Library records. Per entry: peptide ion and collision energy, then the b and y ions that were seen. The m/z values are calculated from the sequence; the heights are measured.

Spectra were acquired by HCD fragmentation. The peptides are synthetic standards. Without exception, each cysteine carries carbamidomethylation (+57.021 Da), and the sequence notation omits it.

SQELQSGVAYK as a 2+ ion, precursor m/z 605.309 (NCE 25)
147.113; 87 <y(1)>
216.098; 884 <b(2)>
310.176; 115 <y(2)>
345.140; 481 <b(3)>
376.701; 13 <y(7)^2+>
381.213; 192 <y(3)>
433.243; 8 <y(8)^2+>
458.225; 132 <b(4)>
480.282; 24 <y(4)>
497.764; 10 <y(9)^2+>
537.303; 138 <y(5)>
561.793; 42 <y(10)^2+>
586.283; 38 <b(5)>
624.335; 359 <y(6)>
673.315; 21 <b(6)>
730.337; 11 <b(7)>
752.394; 454 <y(7)>
829.405; 41 <b(8)>
865.478; 504 <y(8)>
900.442; 36 <b(9)>
994.520; 999 <y(9)>
1063.505; 21 <b(10)>

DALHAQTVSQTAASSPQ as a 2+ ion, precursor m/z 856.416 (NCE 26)
147.076; 310 <y(1)>
244.129; 999 <y(2)>
331.161; 133 <y(3)>
418.193; 27 <y(4)>
489.230; 29 <y(5)>
576.786; 37 <b(11)^2+>
612.304; 70 <b(12)^2+>
636.310; 65 <b(6)>
647.823; 41 <b(13)^2+>
661.315; 30 <y(7)>
836.426; 86 <b(8)>
1152.564; 49 <b(11)>
1223.601; 44 <b(12)>
1294.639; 100 <b(13)>
1381.671; 46 <b(14)>
1468.703; 50 <b(15)>

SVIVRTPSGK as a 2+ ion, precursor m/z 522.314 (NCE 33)
147.113; 165 <y(1)>
187.108; 357 <b(2)>
204.134; 145 <y(2)>
291.166; 27 <y(3)>
300.192; 109 <b(3)>
372.722; 37 <y(7)^2+>
388.219; 90 <y(4)>
420.751; 18 <b(8)^2+>
429.264; 506 <y(8)^2+>
478.798; 105 <y(9)^2+>
489.267; 51 <y(5)>
555.361; 55 <b(5)>
645.368; 231 <y(6)>
656.409; 69 <b(6)>
744.436; 577 <y(7)>
753.462; 10 <b(7)>
840.494; 175 <b(8)>
857.520; 999 <y(8)>
897.515; 112 <b(9)>
956.589; 17 <y(9)>

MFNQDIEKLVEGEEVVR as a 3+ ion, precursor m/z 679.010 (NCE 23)
175.119; 65 <y(1)>
274.187; 89 <y(2)>
279.116; 248 <b(2)>
373.256; 72 <y(3)>
393.159; 80 <b(3)>
409.206; 57 <y(7)^2+>
458.740; 67 <y(8)^2+>
502.298; 135 <y(4)>
503.737; 78 <b(8)^2+>
515.282; 42 <y(9)^2+>
521.218; 66 <b(4)>
560.279; 356 <b(9)^2+>
579.330; 72 <y(10)^2+>
609.813; 263 <b(10)^2+>
631.341; 115 <y(5)>
636.245; 61 <b(5)>
643.851; 97 <y(11)^2+>
674.334; 226 <b(11)^2+>
688.362; 579 <y(6)>
700.393; 86 <y(12)^2+>
702.845; 59 <b(12)^2+>
749.329; 40 <b(6)>
757.907; 285 <y(13)^2+>
767.366; 57 <b(13)^2+>
817.405; 845 <y(7)>
821.936; 211 <y(14)^2+>
831.888; 38 <b(14)^2+>
878.371; 78 <b(7)>
878.957; 999 <y(15)^2+>
881.422; 18 <b(15)^2+>
916.473; 175 <y(8)>
952.492; 349 <y(16)^2+>
1006.466; 85 <b(8)>
1029.557; 36 <y(9)>
1119.550; 154 <b(9)>
1218.619; 71 <b(10)>

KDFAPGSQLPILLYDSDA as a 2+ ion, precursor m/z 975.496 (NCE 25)
205.082; 80 <y(2)>
244.129; 97 <b(2)>
391.198; 49 <b(3)>
407.141; 461 <y(4)>
462.235; 441 <b(4)>
570.204; 999 <y(5)>
577.814; 76 <b(11)^2+>
634.356; 167 <b(12)^2+>
683.288; 325 <y(6)>
690.898; 272 <b(13)^2+>
772.430; 177 <b(14)^2+>
796.372; 221 <y(7)>
831.400; 115 <b(8)>
873.459; 67 <b(16)^2+>
930.973; 319 <b(17)^2+>
944.484; 625 <b(9)>
1006.509; 459 <y(9)>
1119.593; 85 <y(10)>
1154.620; 279 <b(11)>
1267.704; 334 <b(12)>
1380.789; 352 <b(13)>
1488.758; 88 <y(14)>
1543.852; 67 <b(14)>

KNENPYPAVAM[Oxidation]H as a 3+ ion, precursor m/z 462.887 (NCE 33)
156.077; 311 <y(1)>
243.145; 29 <b(2)>
243.619; 22 <b(4)^2+>
292.145; 20 <b(5)^2+>
303.112; 160 <y(2)>
321.157; 160 <y(6)^2+>
372.188; 43 <b(3)>
373.677; 4 <b(6)^2+>
374.149; 193 <y(3)>
473.218; 134 <y(4)>
486.231; 999 <b(4)>
544.255; 98 <y(5)>
583.283; 428 <b(5)>
641.308; 523 <y(6)>
746.347; 68 <b(6)>
914.437; 8 <b(8)>

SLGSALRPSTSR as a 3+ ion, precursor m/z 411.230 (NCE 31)
175.119; 33 <y(1)>
201.123; 48 <b(2)>
258.145; 6 <b(3)>
262.151; 5 <y(2)>
274.145; 2 <y(5)^2+>
352.196; 5 <y(6)^2+>
363.199; 3 <y(3)>
408.738; 19 <y(7)^2+>
435.246; 1 <b(9)^2+>
444.257; 33 <y(8)^2+>
450.231; 4 <y(4)>
485.769; 1 <b(10)^2+>
487.773; 68 <y(9)^2+>
516.283; 999 <y(10)^2+>
547.283; 71 <y(5)>
572.825; 30 <y(11)^2+>

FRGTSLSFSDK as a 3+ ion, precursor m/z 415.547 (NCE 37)
147.113; 571 <y(1)>
248.624; 21 <y(4)^2+>
262.140; 509 <y(2)>
304.177; 172 <b(2)>
349.172; 999 <y(3)>
361.198; 41 <b(3)>
462.246; 124 <b(4)>
496.240; 350 <y(4)>
549.278; 753 <b(5)>
549.283; 753 <y(10)^2+>
583.272; 554 <y(5)>
662.362; 128 <b(6)>
696.356; 24 <y(6)>
749.394; 32 <b(7)>

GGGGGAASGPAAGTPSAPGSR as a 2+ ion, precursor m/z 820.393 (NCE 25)
172.072; 5 <b(3)>
175.119; 38 <y(1)>
229.093; 12 <b(4)>
262.151; 12 <y(2)>
286.115; 42 <b(5)>
319.172; 32 <y(3)>
357.152; 232 <b(6)>
416.225; 885 <y(4)>
428.189; 308 <b(7)>
487.262; 98 <y(5)>
515.221; 240 <b(8)>
534.775; 41 <y(12)^2+>
563.286; 37 <y(13)^2+>
572.242; 190 <b(9)>
574.294; 42 <y(6)>
606.802; 29 <y(14)^2+>
642.321; 92 <y(15)^2+>
669.295; 24 <b(10)>
671.347; 999 <y(7)>
677.839; 47 <y(16)^2+>
706.350; 39 <y(17)^2+>
734.861; 37 <y(18)^2+>
740.332; 115 <b(11)>
763.371; 66 <y(19)^2+>
772.395; 137 <y(8)>
791.882; 12 <y(20)^2+>
811.369; 829 <b(12)>
829.416; 677 <y(9)>
868.391; 69 <b(13)>
900.453; 254 <y(10)>
969.438; 249 <b(14)>
971.490; 37 <y(11)>
1068.543; 520 <y(12)>
1125.565; 529 <y(13)>
1153.523; 25 <b(16)>
1212.597; 502 <y(14)>
1224.560; 169 <b(17)>
1283.634; 193 <y(15)>
1354.671; 15 <y(16)>
1411.692; 7 <y(17)>

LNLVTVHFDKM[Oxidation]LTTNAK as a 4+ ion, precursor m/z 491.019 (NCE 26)
147.113; 167 <y(1)>
228.134; 590 <b(2)>
341.218; 58 <b(3)>
397.707; 37 <y(7)^2+>
433.241; 70 <y(4)>
441.224; 132 <y(11)^3+>
461.755; 71 <y(8)^2+>
474.247; 42 <y(12)^3+>
507.929; 500 <y(13)^3+>
520.282; 53 <b(9)^2+>
534.288; 79 <y(5)>
540.952; 564 <y(14)^3+>
578.647; 617 <y(15)^3+>
581.975; 74 <b(15)^3+>
584.330; 35 <b(10)^2+>
592.803; 170 <y(10)^2+>
605.654; 80 <b(16)^3+>
616.661; 295 <y(16)^3+>
647.372; 73 <y(6)>
661.332; 295 <y(11)^2+>
710.866; 103 <y(12)^2+>
761.390; 999 <y(13)^2+>
794.408; 36 <y(7)>
810.924; 497 <y(14)^2+>
872.459; 95 <b(15)^2+>
1037.530; 34 <y(9)>

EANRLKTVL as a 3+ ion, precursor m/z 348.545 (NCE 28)
132.102; 999 <y(1)>
231.170; 41 <y(2)>
365.253; 27 <y(6)^2+>
407.233; 44 <b(7)^2+>
422.274; 68 <y(7)^2+>
457.793; 109 <y(8)^2+>
460.313; 52 <y(4)>
471.231; 31 <b(4)>
712.410; 120 <b(6)>

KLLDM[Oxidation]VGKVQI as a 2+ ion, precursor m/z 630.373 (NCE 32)
132.102; 378 <y(1)>
242.186; 482 <b(2)>
260.160; 950 <y(2)>
355.270; 561 <b(3)>
359.229; 243 <y(3)>
451.262; 100 <b(8)^2+>
470.297; 858 <b(4)>
487.324; 288 <y(4)>
500.797; 551 <b(9)^2+>
544.345; 728 <y(5)>
564.826; 587 <b(10)^2+>
617.333; 280 <b(5)>
643.414; 325 <y(6)>
716.401; 615 <b(6)>
773.423; 983 <b(7)>
790.449; 999 <y(7)>
901.518; 757 <b(8)>
905.476; 526 <y(8)>
1000.586; 673 <b(9)>
1018.560; 619 <y(9)>
1131.644; 202 <y(10)>

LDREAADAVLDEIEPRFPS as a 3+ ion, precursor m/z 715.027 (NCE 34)
106.050; 37 <y(1)>
203.103; 284 <y(2)>
229.118; 122 <b(2)>
302.166; 39 <y(5)^2+>
350.171; 40 <y(3)>
385.219; 23 <b(3)>
386.185; 44 <b(7)^2+>
421.704; 104 <b(8)^2+>
471.238; 89 <b(9)^2+>
506.272; 37 <y(4)>
514.262; 18 <b(4)>
527.780; 14 <b(10)^2+>
585.293; 99 <b(11)^2+>
585.299; 99 <b(5)>
603.325; 999 <y(5)>
656.336; 48 <b(6)>
686.859; 21 <y(12)^2+>
732.367; 310 <y(6)>
744.372; 13 <y(13)^2+>
771.363; 272 <b(7)>
819.404; 20 <b(15)^2+>
842.400; 511 <b(8)>
845.452; 248 <y(7)>
897.455; 60 <b(16)^2+>
941.469; 484 <b(9)>
957.981; 15 <y(17)^2+>
970.989; 21 <b(17)^2+>
974.494; 139 <y(8)>
1054.553; 105 <b(10)>
1089.521; 266 <y(9)>
1169.580; 120 <b(11)>
1202.605; 88 <y(10)>
1298.622; 143 <b(12)>